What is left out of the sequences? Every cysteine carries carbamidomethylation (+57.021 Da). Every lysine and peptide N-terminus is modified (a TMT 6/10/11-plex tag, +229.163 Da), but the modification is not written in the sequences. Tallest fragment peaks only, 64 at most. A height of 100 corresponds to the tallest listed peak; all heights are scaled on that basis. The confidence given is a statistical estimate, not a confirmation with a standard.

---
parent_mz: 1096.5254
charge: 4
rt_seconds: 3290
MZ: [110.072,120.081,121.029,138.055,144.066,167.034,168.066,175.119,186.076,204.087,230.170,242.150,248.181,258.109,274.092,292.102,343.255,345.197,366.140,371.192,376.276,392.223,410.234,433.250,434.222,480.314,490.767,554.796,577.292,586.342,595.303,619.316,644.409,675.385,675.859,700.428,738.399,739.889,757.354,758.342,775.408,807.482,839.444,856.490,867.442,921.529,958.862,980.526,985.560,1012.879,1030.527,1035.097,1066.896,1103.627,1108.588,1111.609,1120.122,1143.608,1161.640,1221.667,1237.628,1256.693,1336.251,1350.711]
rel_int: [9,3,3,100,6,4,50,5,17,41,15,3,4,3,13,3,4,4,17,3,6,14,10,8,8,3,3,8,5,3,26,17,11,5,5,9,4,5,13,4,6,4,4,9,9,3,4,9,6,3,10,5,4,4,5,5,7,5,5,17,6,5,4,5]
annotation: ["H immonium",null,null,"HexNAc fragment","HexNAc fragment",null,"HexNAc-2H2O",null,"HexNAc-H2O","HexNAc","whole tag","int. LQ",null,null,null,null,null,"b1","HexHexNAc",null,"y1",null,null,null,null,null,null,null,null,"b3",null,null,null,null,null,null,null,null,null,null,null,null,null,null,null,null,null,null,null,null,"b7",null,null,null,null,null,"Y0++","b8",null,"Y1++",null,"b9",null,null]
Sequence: DLQSLEDILHQVENK with an N-glycan of about 2143 Da, composition not settled, taking the precursor as the M+1 isotope peak
ID confidence: highly likely
Could also be: n/a

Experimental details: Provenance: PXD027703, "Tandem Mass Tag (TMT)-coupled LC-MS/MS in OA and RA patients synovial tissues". Taxonomy: Homo sapiens. Experimental condition: run type: fraction series; material: synovial tissue; mixed groups: rheumatoid arthritis pools and osteoarthritis pools; extract: high pH reversed-phase peptide fraction. The proteins underwent trypsin digestion. Spectra from Q Exactive, fragmentation method HCD.